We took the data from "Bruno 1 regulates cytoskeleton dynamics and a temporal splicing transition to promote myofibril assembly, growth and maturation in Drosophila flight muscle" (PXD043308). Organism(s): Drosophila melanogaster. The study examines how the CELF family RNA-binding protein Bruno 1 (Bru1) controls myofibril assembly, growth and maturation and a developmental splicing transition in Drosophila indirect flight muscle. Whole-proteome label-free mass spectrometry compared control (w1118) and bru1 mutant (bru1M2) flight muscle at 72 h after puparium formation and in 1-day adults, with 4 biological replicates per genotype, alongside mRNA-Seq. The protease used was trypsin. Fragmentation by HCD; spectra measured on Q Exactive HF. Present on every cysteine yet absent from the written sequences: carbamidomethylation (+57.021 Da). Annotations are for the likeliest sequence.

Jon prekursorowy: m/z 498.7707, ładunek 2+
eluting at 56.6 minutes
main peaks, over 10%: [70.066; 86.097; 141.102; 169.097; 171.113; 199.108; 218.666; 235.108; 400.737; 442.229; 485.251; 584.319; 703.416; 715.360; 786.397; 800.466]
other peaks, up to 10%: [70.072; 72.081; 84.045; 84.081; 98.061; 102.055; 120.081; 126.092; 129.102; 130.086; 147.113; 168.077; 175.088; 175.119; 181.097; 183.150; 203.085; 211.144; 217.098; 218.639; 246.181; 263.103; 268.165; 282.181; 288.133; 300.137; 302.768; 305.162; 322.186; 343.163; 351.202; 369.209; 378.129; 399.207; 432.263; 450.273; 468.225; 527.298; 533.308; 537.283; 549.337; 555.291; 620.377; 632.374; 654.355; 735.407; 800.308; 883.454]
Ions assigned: {"175.119": "y1 +R", "322.186": "y2 +F", "485.251": "y3 +Y", "584.319": "y4 +V", "715.360": "y5 +M", "786.397": "y6 +A", "883.454": "y7 +P", "442.229": "y7^2+", "211.144": "b2 +LP", "282.181": "b3 +A", "305.162": "y2-NH3", "468.225": "y3-NH3", "183.150": "a2", "141.102": "int PA-CO", "169.097": "int PA", "203.085": "int AM", "300.137": "int PAM", "399.207": "int PAMV", "70.066": "Imm-P", "72.081": "Imm-V", "86.097": "Imm-L/I", "120.081": "Imm-F"}
Candidate peptides:
#1 LPAMVYFR	near certain, 99%
Modified residues: none; Molecular formula: C48H73N11O10S; Calculated mass: 995.5263 Da; Explained intensity: 58%; Bonds covered: 7 of 7; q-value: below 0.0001; Source protein: Hulk, isoform F (hlk, E1JGY6); Protein positions: 1709-1716; Measured neutral mass: 995.527 Da; Order not fixed by the main ion series: none
Likely co-fragmented peptide: DFDAVGFVK (2+), giving y1 147.113, y2 246.181, b2 263.103, b3 378.129, y4 450.273, y5 549.337, y6 620.377, y7 735.407